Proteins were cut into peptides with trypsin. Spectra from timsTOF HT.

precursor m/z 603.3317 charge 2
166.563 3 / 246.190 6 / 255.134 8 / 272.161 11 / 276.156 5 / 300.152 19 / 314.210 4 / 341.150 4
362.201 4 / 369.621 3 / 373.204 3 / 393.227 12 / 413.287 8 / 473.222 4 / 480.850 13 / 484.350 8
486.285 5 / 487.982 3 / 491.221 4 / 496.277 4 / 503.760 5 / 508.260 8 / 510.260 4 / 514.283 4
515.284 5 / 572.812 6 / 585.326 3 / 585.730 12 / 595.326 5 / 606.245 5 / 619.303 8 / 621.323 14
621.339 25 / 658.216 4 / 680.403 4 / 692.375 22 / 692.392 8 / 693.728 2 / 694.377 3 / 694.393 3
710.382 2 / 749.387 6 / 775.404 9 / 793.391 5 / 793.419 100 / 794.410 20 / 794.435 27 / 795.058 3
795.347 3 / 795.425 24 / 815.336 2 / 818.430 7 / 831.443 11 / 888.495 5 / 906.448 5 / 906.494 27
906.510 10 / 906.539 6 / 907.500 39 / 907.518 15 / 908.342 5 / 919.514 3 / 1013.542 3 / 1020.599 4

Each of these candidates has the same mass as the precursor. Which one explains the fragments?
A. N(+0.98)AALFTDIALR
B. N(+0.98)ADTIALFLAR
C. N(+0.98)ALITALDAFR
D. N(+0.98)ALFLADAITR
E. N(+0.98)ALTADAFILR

C
b and y ion matches: 1 for A, 0 for B, 9 for C, 2 for D and 2 for E.

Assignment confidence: 0.98
Marked peaks:
y7: 793.419
y5: 621.339
b8-H2O: 795.425
y6: 692.375
b3: 300.152
y3: 393.227
a3: 272.161
y8: 906.510
y7-H2O: 775.404
y4: 508.260
y8-H2O: 888.495
b5: 514.283
b7-H2O: 680.403
b5-H2O: 496.277
y4-NH3: 491.221
b10-H2O: 1013.542
b6: 585.326